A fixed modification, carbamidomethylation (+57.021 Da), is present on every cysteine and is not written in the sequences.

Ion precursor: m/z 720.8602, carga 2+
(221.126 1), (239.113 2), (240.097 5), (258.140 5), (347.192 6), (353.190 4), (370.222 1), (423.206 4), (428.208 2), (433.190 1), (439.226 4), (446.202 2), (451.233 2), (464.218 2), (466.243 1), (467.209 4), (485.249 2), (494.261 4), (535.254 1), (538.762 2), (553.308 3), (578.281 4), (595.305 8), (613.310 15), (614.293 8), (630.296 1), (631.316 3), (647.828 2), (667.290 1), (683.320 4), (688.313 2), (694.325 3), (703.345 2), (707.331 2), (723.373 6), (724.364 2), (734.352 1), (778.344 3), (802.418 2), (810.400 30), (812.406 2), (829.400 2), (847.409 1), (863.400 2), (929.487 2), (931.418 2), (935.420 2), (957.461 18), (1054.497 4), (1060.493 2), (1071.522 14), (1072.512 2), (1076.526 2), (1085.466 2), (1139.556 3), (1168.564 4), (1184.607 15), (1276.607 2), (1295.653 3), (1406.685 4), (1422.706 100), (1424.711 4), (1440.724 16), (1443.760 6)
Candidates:
1. QQLNFSQTFAEK (confidence 99%)
Molecular formula: C64H97N17O21
Calculated monoisotopic mass: 1439.7045 Da
Precursor mass error: +0.9 ppm
Intensity explained: 42%
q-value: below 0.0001
Species: Flavobacterium johnsoniae
Precursor neutral mass: 1439.706 Da
Order not fixed by the main ion series: A10-K12
Matched peaks: {"810.400": "y7", "957.461": "y8", "613.310": "b5-H2O", "1184.607": "y10", "1071.522": "y9", "614.293": "b5-NH3", "595.305": "y5", "723.373": "y6", "347.192": "y3", "240.097": "b2-NH3", "258.140": "y2-H2O", "1054.497": "y9-NH3", "578.281": "y5-NH3", "494.261": "y4", "631.316": "b5", "647.828": "y11-H2O++", "1076.526": "b9-H2O", "239.113": "b2-H2O", "1276.607": "b11-H2O", "829.400": "b7-NH3", "466.243": "b4-H2O"}

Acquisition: Sample origin: Flavobacterium johnsoniae. Digestion protease: trypsin. Instrument = timsTOF Pro.